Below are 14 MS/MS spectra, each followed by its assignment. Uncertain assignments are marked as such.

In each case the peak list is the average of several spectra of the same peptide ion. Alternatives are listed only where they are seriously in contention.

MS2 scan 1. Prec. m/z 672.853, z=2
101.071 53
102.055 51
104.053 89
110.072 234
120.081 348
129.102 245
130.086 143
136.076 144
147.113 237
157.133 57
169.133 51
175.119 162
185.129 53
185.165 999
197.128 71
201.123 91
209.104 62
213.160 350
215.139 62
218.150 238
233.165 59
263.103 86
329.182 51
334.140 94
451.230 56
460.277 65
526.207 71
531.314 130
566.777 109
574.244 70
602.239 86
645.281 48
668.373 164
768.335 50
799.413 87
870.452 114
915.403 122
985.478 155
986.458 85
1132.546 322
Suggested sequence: VIFDAMHALEAK (firm, 99%)
From protein: PEP-dependent dihydroxyacetone kinase, phosphoryl donor subunit DhaM (dhaM, P37349)
Explained peaks:
| m/z | ion |
|---|---|
| 147.113 | y1 |
| 218.150 | y2 |
| 460.277 | y4 |
| 531.314 | y5 |
| 668.373 | y6 |
| 799.413 | y7 |
| 870.452 | y8 |
| 985.478 | y9 |
| 1132.546 | y10 |
| 566.777 | y10(2+) |
| 213.160 | b2 |
| 129.102 | y1-H2O |
| 130.086 | y1-NH3 |
| 201.123 | y2-NH3 |
| 329.182 | y3-H2O |
| 185.165 | a2 |
| 157.133 | internal AL-CO |
| 185.129 | internal AL |
| 209.104 | internal HA |
| 263.103 | internal FD |
| 334.140 | internal FDA |
| 451.230 | internal HALE |
| 102.055 | imm E |
| 104.053 | imm M |
| 110.072 | imm H |
| 120.081 | imm F |

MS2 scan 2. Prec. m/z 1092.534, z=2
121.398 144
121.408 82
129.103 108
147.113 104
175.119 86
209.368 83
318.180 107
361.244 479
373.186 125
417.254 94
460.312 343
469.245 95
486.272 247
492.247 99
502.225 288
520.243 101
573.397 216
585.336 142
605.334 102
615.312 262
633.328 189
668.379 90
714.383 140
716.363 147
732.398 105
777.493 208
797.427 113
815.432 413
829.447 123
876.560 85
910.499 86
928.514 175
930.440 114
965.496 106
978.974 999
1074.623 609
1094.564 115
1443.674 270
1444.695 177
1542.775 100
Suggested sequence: VGAPPGYVGYEEGGYLTEAVR (good, 90%)
From protein: Chaperone protein ClpB (clpB, P63284)
Explained peaks:
| m/z | ion |
|---|---|
| 175.119 | y1 |
| 965.496 | y9 |
| 1094.564 | y10 |
| 1443.674 | y13 |
| 1542.775 | y14 |
| 930.440 | y17(2+) |
| 978.974 | y18(2+) |
| 129.103 | a2 |
| 1444.695 | y13 isotope |

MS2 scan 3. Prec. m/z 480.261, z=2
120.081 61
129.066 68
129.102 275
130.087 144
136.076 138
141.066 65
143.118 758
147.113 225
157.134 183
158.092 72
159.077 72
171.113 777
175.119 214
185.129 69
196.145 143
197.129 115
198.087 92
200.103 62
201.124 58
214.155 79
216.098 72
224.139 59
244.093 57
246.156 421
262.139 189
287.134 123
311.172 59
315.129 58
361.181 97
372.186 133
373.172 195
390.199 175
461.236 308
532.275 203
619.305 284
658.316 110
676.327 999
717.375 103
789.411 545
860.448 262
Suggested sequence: VALGSAAQDK (firm, 99%)
From protein: Aldehyde reductase Ahr (ahr, P27250)
Explained peaks:
| m/z | ion |
|---|---|
| 147.113 | y1 |
| 262.139 | y2 |
| 390.199 | y3 |
| 461.236 | y4 |
| 532.275 | y5 |
| 619.305 | y6 |
| 676.327 | y7 |
| 789.411 | y8 |
| 860.448 | y9 |
| 171.113 | b2 |
| 129.102 | y1-H2O |
| 130.087 | y1-NH3 |
| 372.186 | y3-H2O |
| 373.172 | y3-NH3 |
| 658.316 | y7-H2O |
| 143.118 | a2 |
| 141.066 | internal SA-H2O |
| 157.134 | internal AL-CO |
| 159.077 | internal SA |
| 185.129 | internal AL |
| 198.087 | internal GSA-H2O |
| 200.103 | internal AQ |
| 216.098 | internal GSA |
| 244.093 | internal QD |
| 287.134 | internal GSAA |
| 315.129 | internal AQD |

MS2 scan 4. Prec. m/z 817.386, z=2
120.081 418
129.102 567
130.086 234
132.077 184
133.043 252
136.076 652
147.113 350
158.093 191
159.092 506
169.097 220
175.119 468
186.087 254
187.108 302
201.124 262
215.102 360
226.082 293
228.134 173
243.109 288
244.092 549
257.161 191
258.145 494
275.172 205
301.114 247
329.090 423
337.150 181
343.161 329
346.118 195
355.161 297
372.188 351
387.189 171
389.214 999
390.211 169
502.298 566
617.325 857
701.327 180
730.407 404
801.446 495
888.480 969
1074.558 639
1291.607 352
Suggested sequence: VDQGC(cam)WSAIDINQK (firm, 99%)
From protein: Adenosylcobalamin/alpha-ribazole phosphatase (cobC, P52086)
Explained peaks:
| m/z | ion |
|---|---|
| 147.113 | y1 |
| 275.172 | y2 |
| 389.214 | y3 |
| 502.298 | y4 |
| 617.325 | y5 |
| 730.407 | y6 |
| 801.446 | y7 |
| 888.480 | y8 |
| 1074.558 | y9 |
| 1291.607 | y11 |
| 215.102 | b2 |
| 343.161 | b3 |
| 129.102 | y1-H2O |
| 130.086 | y1-NH3 |
| 257.161 | y2-H2O |
| 258.145 | y2-NH3 |
| 372.188 | y3-NH3 |
| 701.327 | y12-H2O(2+) |
| 187.108 | a2 |
| 158.093 | internal QG-CO |
| 186.087 | internal QG |
| 228.134 | internal IN |
| 243.109 | internal NQ |
| 244.092 | internal DQ |
| 301.114 | internal DQG |
| 346.118 | internal QGC(cam) |
| 387.189 | internal SAID |
| 133.043 | imm C(cam) |
| 159.092 | imm W |
| 390.211 | y3 isotope |

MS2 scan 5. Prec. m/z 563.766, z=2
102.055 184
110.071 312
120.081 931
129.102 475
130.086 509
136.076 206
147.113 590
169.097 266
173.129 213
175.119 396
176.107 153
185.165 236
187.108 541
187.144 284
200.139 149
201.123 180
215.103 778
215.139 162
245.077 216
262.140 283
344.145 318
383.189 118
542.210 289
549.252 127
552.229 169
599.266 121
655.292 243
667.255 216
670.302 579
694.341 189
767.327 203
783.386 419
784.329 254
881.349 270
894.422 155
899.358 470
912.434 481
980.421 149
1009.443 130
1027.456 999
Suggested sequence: VDEIATDVDK with a sodium ion in place of a proton (+21.982 Da); the site is not settled (firm, 99%)
From protein: Aspartate carbamoyltransferase catalytic subunit (pyrB, P0A786)
Explained peaks:
| m/z | ion |
|---|---|
| 147.113 | y1 |
| 262.140 | y2 |
| 599.266 | y5 |
| 670.302 | y6 |
| 783.386 | y7 |
| 912.434 | y8 |
| 1027.456 | y9 |
| 215.103 | b2 |
| 344.145 | b3 |
| 980.421 | b9 |
| 129.102 | y1-H2O |
| 130.086 | y1-NH3 |
| 383.189 | y7-H2O(2+) |
| 894.422 | y8-H2O |
| 1009.443 | y9-H2O |
| 187.108 | a2 |
| 245.077 | internal DE |
| 102.055 | imm E |

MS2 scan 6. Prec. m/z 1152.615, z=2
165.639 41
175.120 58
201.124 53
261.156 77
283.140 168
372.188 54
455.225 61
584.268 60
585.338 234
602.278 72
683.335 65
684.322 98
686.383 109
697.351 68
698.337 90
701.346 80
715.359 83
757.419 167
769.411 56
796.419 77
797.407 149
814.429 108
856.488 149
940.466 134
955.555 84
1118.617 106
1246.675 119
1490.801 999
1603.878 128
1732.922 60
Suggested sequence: VTGNSLELPFGAYVVATPEALR (firm, 99%)
Explained peaks:
| m/z | ion |
|---|---|
| 175.120 | y1 |
| 585.338 | y5 |
| 686.383 | y6 |
| 757.419 | y7 |
| 856.488 | y8 |
| 955.555 | y9 |
| 1118.617 | y10 |
| 1246.675 | y12 |
| 1490.801 | y14 |
| 1603.878 | y15 |
| 1732.922 | y16 |
| 201.124 | b2 |
| 372.188 | b4 |
| 701.346 | b7 |
| 814.429 | b8 |
| 683.335 | b7-H2O |
| 684.322 | b7-NH3 |
| 796.419 | b8-H2O |
| 797.407 | b8-NH3 |

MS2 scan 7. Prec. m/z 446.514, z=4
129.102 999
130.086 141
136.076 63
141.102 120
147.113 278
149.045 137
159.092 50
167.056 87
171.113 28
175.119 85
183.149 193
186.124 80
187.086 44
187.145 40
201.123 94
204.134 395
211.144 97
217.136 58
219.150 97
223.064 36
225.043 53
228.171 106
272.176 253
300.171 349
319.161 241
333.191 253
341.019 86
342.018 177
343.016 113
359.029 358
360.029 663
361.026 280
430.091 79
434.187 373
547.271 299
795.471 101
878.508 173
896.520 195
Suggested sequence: VKPITLRDVTIIDDGK (good, 90%)
From protein: Proline/betaine transporter (proP, P0C0L7)
Explained peaks:
| m/z | ion |
|---|---|
| 147.113 | y1 |
| 204.134 | y2 |
| 319.161 | y3 |
| 434.187 | y4 |
| 547.271 | y5 |
| 228.171 | b2 |
| 129.102 | y1-H2O |
| 130.086 | y1-NH3 |
| 186.124 | y2-H2O |
| 211.144 | b2-NH3 |

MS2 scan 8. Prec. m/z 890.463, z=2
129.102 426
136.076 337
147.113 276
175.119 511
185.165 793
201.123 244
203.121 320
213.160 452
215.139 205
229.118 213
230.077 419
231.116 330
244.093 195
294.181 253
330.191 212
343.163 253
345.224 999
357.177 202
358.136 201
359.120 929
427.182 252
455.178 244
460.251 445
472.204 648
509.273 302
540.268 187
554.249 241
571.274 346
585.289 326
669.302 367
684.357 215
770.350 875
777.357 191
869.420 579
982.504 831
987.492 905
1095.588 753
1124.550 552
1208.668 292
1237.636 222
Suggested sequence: VLN(deam)N(deam)EIILVTC(cam)GSAFK (firm, 99%)
From protein: Elongation factor G (fusA, P0A6M8)
Explained peaks:
| m/z | ion |
|---|---|
| 147.113 | y1 |
| 294.181 | y2 |
| 509.273 | y5 |
| 669.302 | y6 |
| 770.350 | y7 |
| 869.420 | y8 |
| 982.504 | y9 |
| 1095.588 | y10 |
| 1208.668 | y11 |
| 213.160 | b2 |
| 129.102 | y1-H2O |
| 554.249 | b5-H2O |
| 185.165 | a2 |

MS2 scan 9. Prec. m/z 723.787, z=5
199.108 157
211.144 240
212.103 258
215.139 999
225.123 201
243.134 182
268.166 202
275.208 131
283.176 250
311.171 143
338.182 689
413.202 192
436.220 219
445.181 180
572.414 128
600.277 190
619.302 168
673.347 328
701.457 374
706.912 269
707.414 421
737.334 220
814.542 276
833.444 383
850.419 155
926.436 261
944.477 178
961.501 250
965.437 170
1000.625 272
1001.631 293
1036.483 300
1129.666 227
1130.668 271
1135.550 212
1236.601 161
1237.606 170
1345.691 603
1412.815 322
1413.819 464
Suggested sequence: VSVPTMDAAEAFKLIKQQVNVPLVADIHFDYR (good, 90%)
From protein: 4-hydroxy-3-methylbut-2-en-1-yl diphosphate synthase (flavodoxin) (ispG, P62620)
Explained peaks:
| m/z | ion |
|---|---|
| 338.182 | y2 |
| 600.277 | y4 |
| 737.334 | y5 |
| 850.419 | y6 |
| 965.437 | y7 |
| 1036.483 | y8 |
| 1135.550 | y9 |
| 1345.691 | y11 |
| 673.347 | y11(2+) |
| 268.166 | b3-H2O |
| 311.171 | internal NVP |
| 445.181 | internal PTMD |

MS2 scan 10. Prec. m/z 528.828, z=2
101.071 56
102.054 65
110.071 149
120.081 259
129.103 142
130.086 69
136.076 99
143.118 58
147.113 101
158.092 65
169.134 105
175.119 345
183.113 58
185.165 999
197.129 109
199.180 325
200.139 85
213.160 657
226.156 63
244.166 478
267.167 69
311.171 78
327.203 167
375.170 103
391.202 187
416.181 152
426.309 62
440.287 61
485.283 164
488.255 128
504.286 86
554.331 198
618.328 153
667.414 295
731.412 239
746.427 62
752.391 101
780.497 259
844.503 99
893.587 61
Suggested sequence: VLILNLM(ox)PK (firm, 99%)
From protein: Homoserine O-succinyltransferase (metAS, P07623)
Explained peaks:
| m/z | ion |
|---|---|
| 147.113 | y1 |
| 244.166 | y2 |
| 391.202 | y3 |
| 504.286 | y4 |
| 618.328 | y5 |
| 731.412 | y6 |
| 844.503 | y7 |
| 213.160 | b2 |
| 129.103 | y1-H2O |
| 130.086 | y1-NH3 |
| 226.156 | y2-H2O |
| 327.203 | y3-CH4SO |
| 440.287 | y4-CH4SO |
| 554.331 | y5-CH4SO |
| 667.414 | y6-CH4SO |
| 780.497 | y7-CH4SO |
| 893.587 | y8-CH4SO |
| 185.165 | a2 |
| 375.170 | internal NLM(ox) |
| 488.255 | internal LNLM(ox) |

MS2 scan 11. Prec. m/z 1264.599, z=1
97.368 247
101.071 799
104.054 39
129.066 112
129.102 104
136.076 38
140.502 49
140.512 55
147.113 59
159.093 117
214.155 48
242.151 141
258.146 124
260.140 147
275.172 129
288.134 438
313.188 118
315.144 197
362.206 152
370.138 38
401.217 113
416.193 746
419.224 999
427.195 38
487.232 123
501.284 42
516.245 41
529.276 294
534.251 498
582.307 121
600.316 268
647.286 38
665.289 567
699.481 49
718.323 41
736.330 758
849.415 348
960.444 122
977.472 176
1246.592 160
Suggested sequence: TWQIAMDGSQK (firm, 99%)
Explained peaks:
| m/z | ion |
|---|---|
| 147.113 | y1 |
| 275.172 | y2 |
| 362.206 | y3 |
| 419.224 | y4 |
| 534.251 | y5 |
| 665.289 | y6 |
| 736.330 | y7 |
| 849.415 | y8 |
| 977.472 | y9 |
| 288.134 | b2 |
| 416.193 | b3 |
| 529.276 | b4 |
| 600.316 | b5 |
| 129.102 | y1-H2O |
| 401.217 | y4-H2O |
| 516.245 | y5-H2O |
| 647.286 | y6-H2O |
| 718.323 | y7-H2O |
| 960.444 | y9-NH3 |
| 582.307 | b5-H2O |
| 260.140 | a2 |
| 501.284 | a4 |
| 1246.592 | prec-H2O |
| 214.155 | internal QI-CO |
| 242.151 | internal QI |
| 313.188 | internal QIA |
| 315.144 | internal WQ |
| 101.071 | imm Q |
| 104.054 | imm M |
| 159.093 | imm W |

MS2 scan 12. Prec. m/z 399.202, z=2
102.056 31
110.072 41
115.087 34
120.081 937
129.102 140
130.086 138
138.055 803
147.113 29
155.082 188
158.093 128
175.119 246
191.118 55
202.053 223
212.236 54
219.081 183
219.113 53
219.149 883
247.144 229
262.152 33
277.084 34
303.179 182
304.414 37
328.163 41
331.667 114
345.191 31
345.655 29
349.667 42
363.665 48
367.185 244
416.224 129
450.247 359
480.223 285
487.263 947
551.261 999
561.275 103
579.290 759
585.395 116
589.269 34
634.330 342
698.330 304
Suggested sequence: VFAAM(ox)SR (firm, 99%)
From protein: Bifunctional aspartokinase/homoserine dehydrogenase 1 (thrA, P00561)
Explained peaks:
| m/z | ion |
|---|---|
| 175.119 | y1 |
| 262.152 | y2 |
| 480.223 | y4 |
| 551.261 | y5 |
| 698.330 | y6 |
| 349.667 | y6(2+) |
| 247.144 | b2 |
| 158.093 | y1-NH3 |
| 345.191 | y3-CH4SO |
| 416.224 | y4-CH4SO |
| 487.263 | y5-CH4SO |
| 634.330 | y6-CH4SO |
| 219.149 | a2 |
| 191.118 | internal FA-CO |
| 219.081 | internal AM(ox) |
| 219.113 | internal FA |
| 120.081 | imm F |

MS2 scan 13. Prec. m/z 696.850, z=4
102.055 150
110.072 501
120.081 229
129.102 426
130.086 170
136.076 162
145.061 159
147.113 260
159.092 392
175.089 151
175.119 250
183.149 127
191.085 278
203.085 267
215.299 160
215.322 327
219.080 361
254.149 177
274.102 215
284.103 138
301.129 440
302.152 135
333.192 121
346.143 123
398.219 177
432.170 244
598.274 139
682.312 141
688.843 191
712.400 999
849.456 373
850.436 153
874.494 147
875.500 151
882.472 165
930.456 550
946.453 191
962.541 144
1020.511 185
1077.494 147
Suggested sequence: TVVPPSLSAHC(cam)LKM(ox)AVM(ox)PEEELWK (tentative, 60%)
Explained peaks:
| m/z | ion |
|---|---|
| 147.113 | y1 |
| 333.192 | y2 |
| 930.456 | y7 |
| 1077.494 | y8 |
| 129.102 | y1-H2O |
| 130.086 | y1-NH3 |
| 598.274 | internal PEEEL |
| 102.055 | imm E |
| 110.072 | imm H |
| 159.092 | imm W |

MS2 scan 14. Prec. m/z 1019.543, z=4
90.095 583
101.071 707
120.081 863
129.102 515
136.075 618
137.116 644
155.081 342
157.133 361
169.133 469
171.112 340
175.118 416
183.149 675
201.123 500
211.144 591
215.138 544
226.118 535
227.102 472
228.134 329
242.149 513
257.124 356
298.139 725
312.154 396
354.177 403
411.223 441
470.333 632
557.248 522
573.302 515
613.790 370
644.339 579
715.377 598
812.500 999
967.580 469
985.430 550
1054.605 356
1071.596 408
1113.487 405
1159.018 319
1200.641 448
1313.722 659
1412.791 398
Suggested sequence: VQGRGDEAGDQLLSDALALEAAGAQLLVLEC(cam)VPVELAKR (good, 90%)
From protein: 3-methyl-2-oxobutanoate hydroxymethyltransferase (panB, P31057)
Explained peaks:
| m/z | ion |
|---|---|
| 175.118 | y1 |
| 812.500 | y7 |
| 1071.596 | y9 |
| 1200.641 | y10 |
| 1313.722 | y11 |
| 1412.791 | y12 |
| 228.134 | b2 |
| 985.430 | b10 |
| 1113.487 | b11 |
| 557.248 | b11(2+) |
| 613.790 | b12(2+) |
| 257.124 | internal GAQ |
| 101.071 | imm Q |

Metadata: Sample from Escherichia coli. The data were collected using HCD fragmentation.